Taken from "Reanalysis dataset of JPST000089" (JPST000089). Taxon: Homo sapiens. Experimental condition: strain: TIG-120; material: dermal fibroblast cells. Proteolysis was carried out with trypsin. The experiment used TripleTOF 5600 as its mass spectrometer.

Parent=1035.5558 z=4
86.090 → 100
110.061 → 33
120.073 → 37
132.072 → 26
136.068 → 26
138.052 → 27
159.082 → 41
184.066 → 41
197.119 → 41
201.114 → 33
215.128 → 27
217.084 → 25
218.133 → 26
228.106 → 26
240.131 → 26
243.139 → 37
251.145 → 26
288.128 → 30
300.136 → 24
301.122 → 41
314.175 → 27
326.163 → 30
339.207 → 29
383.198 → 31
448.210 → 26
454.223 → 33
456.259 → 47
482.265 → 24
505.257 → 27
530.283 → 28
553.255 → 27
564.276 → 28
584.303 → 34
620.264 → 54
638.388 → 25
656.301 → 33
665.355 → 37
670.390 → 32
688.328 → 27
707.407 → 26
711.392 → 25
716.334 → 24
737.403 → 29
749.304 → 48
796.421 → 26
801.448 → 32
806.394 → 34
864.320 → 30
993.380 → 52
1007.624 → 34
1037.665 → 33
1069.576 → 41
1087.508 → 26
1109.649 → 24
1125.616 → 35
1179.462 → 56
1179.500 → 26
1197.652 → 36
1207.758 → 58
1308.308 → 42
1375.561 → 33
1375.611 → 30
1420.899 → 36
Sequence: AIVDGNLKLILGLVWTLILHYSISMPVWEDEGDDDAK, tentative, 60%
Neutral mass: 4138.194 Da
Labelled peaks: 1207.758 = b12, 1179.462 = y10, 620.264 = y6, 993.380 = y9, 749.304 = y7, 448.210 = y4